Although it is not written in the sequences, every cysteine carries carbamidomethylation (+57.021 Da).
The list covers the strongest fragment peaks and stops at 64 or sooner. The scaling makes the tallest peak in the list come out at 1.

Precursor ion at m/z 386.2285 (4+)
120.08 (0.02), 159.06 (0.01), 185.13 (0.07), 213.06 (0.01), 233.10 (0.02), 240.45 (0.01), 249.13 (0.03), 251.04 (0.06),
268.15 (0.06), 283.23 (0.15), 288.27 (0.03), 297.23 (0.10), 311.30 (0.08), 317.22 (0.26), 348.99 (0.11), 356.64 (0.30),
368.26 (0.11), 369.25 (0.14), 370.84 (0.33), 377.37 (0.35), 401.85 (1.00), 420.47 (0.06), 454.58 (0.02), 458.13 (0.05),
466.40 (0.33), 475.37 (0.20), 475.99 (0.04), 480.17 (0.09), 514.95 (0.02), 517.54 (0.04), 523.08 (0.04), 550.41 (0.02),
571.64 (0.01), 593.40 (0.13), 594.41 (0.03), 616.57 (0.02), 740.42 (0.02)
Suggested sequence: GAHVDLFSVVPVK(+8)R(+10), probability 99%
Mods: a heavy SILAC label on K13 and a heavy SILAC label on R14
Formula: C58[13C]12H114N14[15N]6O18
Monoisotopic mass: 1540.8845 Da
Explained intensity: 48%
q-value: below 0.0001
From protein: succinate dehydrogenase (sdhA, A0A0H3K851)
Organism: Staphylococcus aureus
Observed mass: 1540.885 Da
Residues the ladder does not order: G1-D5, S8-V10, V12-K13
Ion assignments: 185.13 y1+, 297.23 b6++, 370.84 b7++, 401.85 y7++, 420.47 y3+, 475.37 y8++, 480.17 b5+, 517.54 y4+, 523.08 y9-H2O++, 593.40 b6+, 594.41 b6+ M+1, 740.42 b7+

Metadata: The analysed material came from Staphylococcus aureus subsp. aureus str. Newman. Experimental condition: strain: Newman; material: cells; medium: chemically defined medium without methionine; treatment: methionine addition after methionine deprivation; dose: 10 mM methionine. The protease here was trypsin. Fragment masses are of low resolution, good to about 0.5 m/z.